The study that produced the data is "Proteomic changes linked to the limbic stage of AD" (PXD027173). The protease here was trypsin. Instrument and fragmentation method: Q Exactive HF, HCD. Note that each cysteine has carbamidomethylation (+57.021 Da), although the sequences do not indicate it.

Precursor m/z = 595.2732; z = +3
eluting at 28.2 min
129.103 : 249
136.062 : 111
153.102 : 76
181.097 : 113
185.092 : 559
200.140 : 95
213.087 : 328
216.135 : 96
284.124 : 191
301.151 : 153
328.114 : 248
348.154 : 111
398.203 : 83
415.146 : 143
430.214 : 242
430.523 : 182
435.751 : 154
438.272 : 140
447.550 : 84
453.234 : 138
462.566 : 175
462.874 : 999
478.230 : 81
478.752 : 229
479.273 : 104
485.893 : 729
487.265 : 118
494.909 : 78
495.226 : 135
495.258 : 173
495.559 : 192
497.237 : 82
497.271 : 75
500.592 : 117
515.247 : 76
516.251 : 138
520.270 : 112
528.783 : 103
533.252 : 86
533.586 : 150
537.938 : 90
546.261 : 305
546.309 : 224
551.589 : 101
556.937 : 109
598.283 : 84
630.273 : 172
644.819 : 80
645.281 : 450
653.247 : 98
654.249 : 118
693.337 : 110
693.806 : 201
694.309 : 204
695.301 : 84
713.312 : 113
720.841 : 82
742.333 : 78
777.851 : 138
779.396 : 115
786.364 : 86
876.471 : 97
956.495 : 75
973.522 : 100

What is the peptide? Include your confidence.
DPDSSKT(ph)PPQRPPPQG [90%] / DPDSS(ph)KTPPQRPPPQG [5%]
The site of the modification is ambiguous.

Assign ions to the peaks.
301.15 [y3], 398.20 [y4], 495.26 [y5], 876.47 [y8], 973.52 [y9], 487.27 [y9(2+)], 786.36 [y14(2+)], 213.09 [b2], 328.11 [b3], 415.15 [b4], 630.27 [b6], 645.28 [b11(2+)], 693.81 [b12(2+)], 742.33 [b13(2+)], 284.12 [y3-NH3], 478.23 [y5-NH3], 956.50 [y9-NH3], 478.75 [y9-NH3(2+)], 528.78 [y10-H3PO4(2+)], 777.85 [y14-NH3(2+)], 713.31 [b7-H3PO4], 644.82 [b12-H3PO4(2+)], 185.09 [a2], 479.27 [internal PPQR], 515.25 [internal PDSSK], 694.31 [b12(2+) 13C]

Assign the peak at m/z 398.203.
Assignment for m/z 398.203: y4, i.e. the last 4 residues (PPQG), charge 1+.

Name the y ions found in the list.
y3, y4, y5, y8, y9 and y14.